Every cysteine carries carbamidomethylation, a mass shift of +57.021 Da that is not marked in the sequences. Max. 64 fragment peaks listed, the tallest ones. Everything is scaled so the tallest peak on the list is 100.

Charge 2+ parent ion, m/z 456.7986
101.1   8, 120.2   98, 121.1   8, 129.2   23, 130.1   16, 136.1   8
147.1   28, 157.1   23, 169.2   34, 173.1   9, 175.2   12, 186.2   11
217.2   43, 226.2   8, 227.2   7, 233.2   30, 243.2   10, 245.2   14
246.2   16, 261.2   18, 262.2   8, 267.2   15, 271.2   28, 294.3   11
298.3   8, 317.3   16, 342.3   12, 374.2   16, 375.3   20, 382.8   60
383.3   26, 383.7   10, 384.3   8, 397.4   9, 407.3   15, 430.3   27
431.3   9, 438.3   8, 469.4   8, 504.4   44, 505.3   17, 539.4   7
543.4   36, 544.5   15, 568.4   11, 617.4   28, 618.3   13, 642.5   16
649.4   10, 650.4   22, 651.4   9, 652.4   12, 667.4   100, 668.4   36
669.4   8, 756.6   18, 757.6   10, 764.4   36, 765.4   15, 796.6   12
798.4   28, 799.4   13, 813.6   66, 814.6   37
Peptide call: VGNVILAVK (99%)
Modifications: none; Theoretical neutral mass: 911.5804 Da; Explained intensity: 44%; Bonds covered: 8 of 8; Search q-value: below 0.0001
Interpreted peaks: 129.2 -> a2 or y1-H2O; 147.1 -> y1; 157.1 -> b2; 243.2 -> a3; 246.2 -> y2; 271.2 -> b3; 317.3 -> y3; 342.3 -> a4; 407.3 -> y8²⁺; 430.3 -> y4; 431.3 -> y4+i; 543.4 -> y5; 544.5 -> y5+i; 642.5 -> y6; 649.4 -> b7-H2O; 650.4 -> b7-NH3; 651.4 -> b7-NH3+i; 667.4 -> b7; 668.4 -> b7+i; 756.6 -> y7; 757.6 -> y7+i; 796.6 -> y8-NH3; 813.6 -> y8; 814.6 -> y8+i

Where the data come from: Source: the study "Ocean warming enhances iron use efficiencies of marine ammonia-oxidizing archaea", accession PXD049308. Taxonomy: Nitrosopumilus maritimus SCM1. Digestion: trypsin. Spectrometer: Orbitrap Fusion. Fragment m/z values are accurate only to about 0.5.